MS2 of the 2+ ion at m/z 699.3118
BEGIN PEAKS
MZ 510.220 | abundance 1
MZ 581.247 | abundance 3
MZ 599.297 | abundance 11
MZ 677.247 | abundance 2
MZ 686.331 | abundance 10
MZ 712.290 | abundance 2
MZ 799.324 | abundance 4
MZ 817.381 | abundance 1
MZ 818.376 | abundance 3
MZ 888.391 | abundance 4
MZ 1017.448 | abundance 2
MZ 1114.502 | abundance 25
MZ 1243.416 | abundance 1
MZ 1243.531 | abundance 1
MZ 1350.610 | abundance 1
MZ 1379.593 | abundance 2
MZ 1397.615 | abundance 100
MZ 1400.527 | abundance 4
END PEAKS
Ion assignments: y5 = 599.297, y6 +S = 686.331, y7 +M = 817.381, y8 +A = 888.391, y9 +E = 1017.448, y10 +P = 1114.502, y11 +E = 1243.531, b5 = 510.220, b6 +A = 581.247, b7 +M = 712.290, b8 +S = 799.324, prec = 1397.615
Assignment: GPEPEAMSPPEEK
Confidence: 99%
Mods: none
Calculated mass: 1396.6180 Da
Explained intensity: 92%
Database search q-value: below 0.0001
Protein match: Actin binding protein (PDIGIT_LOCUS5228, A0A9W4XHU7)
Position in protein: 593-605
Taxon: Periconia digitata
Order taken from the database: G1-P2, P9-K13

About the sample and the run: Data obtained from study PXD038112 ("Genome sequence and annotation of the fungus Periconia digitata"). The sample comes from Periconia digitata. Recorded for this sample: strain: Y3 (CNCM I-4278); material: mycelium. The protease used was trypsin. The peptides were measured on timsTOF Pro.